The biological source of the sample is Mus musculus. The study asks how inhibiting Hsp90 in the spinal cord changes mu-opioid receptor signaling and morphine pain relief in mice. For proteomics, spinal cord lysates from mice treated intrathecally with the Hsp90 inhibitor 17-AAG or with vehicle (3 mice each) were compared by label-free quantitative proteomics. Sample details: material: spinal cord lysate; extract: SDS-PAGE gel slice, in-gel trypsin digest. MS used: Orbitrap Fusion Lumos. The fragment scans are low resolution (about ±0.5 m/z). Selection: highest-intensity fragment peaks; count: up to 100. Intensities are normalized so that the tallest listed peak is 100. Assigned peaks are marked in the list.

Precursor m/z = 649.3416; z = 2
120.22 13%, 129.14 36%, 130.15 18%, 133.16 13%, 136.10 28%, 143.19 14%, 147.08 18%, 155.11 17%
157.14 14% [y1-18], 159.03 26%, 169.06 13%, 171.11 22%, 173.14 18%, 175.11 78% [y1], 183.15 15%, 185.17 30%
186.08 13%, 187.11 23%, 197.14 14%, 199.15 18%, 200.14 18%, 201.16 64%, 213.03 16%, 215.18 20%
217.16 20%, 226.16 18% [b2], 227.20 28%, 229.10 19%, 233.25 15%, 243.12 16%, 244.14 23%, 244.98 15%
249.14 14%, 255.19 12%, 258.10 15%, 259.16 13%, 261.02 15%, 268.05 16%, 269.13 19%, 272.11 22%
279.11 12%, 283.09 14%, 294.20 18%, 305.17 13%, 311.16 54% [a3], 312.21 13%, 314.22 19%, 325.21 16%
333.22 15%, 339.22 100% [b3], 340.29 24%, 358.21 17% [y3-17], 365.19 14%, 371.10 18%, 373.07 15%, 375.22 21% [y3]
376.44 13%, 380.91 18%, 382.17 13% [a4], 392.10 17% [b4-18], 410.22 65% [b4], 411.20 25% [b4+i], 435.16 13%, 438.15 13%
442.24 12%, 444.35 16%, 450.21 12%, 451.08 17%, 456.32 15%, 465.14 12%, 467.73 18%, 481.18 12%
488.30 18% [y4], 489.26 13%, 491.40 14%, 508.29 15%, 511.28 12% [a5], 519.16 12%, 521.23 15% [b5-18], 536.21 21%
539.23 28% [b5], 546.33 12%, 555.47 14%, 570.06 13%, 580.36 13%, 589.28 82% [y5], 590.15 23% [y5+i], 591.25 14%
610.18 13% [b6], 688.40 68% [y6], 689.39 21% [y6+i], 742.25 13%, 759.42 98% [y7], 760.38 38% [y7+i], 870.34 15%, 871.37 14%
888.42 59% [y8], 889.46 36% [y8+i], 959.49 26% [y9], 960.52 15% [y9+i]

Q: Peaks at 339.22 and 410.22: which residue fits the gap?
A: The difference is 71.00, which corresponds to alanine (A), residue mass 71.04.

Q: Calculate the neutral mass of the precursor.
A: 1296.669 Da, obtained as 2 × (m/z − 1.00728).

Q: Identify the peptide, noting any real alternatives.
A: (-nh3)-QNLAEAVTLAER
Certainty: confident

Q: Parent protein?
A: Golgin subfamily A member 5 (Golga5, Q9QYE6), residues 385 to 396.

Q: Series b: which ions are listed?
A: b2, b3, b4, b5 and b6.

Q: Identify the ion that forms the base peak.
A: The annotation at m/z 339.22 is b3, which stands for the first 3 residues (QNL), charge 1+.